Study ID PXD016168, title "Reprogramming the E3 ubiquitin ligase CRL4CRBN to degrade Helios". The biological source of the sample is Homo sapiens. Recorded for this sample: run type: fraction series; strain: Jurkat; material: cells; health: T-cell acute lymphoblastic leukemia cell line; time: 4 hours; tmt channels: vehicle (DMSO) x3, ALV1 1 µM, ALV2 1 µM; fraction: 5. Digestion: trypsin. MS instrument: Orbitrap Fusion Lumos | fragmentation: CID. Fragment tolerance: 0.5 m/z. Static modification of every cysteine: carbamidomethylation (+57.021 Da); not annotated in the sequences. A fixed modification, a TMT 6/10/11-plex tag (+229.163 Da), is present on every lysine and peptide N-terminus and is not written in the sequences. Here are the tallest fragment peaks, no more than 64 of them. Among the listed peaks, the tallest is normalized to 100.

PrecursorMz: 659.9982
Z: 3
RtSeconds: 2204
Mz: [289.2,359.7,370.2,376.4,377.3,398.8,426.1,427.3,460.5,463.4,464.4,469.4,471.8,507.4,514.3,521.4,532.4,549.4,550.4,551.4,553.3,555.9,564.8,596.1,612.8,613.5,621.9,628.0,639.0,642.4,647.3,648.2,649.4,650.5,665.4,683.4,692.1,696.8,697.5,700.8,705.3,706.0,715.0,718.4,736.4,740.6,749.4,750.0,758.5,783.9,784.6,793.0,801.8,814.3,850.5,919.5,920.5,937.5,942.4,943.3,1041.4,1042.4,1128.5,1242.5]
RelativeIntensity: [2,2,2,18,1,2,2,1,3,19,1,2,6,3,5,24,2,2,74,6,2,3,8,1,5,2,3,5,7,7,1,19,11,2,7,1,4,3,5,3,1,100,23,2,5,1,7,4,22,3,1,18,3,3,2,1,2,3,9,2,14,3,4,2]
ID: CYTCQVSNSVSSK
Estimated confidence: very strong, 99%
Not ruled out: none
Modified residues: only the fixed ones
Elemental formula: C76[13C]8H138N20[15N]2O28S2
Calculated monoisotopic mass: 1976.9701 Da
Backbone bonds with an ion: 9 of 12
Protein match: CD48 antigen (CD48, P09326)
Location: 193-205
Organism: Homo sapiens
Neutral mass: 1976.973 Da
Stretches of unproven order: C1-C4
Interpreted peaks: {"y1": 376.4, "y2": 463.4, "y3": 550.4, "y5": 736.4, "y6": 850.5, "y6++": 426.1, "y7": 937.5, "y7++": 469.4, "b4": 814.3, "b5": 942.4, "b6": 1041.4, "b6++": 521.4, "b7": 1128.5, "b7++": 564.8, "b8++": 621.9, "b9++": 665.4, "b10++": 715.0, "b11++": 758.5, "b12++": 801.8, "b7-H2O++": 555.9, "b8-H2O++": 612.8, "b10-H2O++": 706.0, "b11-H2O++": 749.4, "b12-H2O++": 793.0, "y1 13C": 377.3, "y2 13C": 464.4, "y3 13C": 551.4, "b5 13C": 943.3, "b6 13C": 1042.4}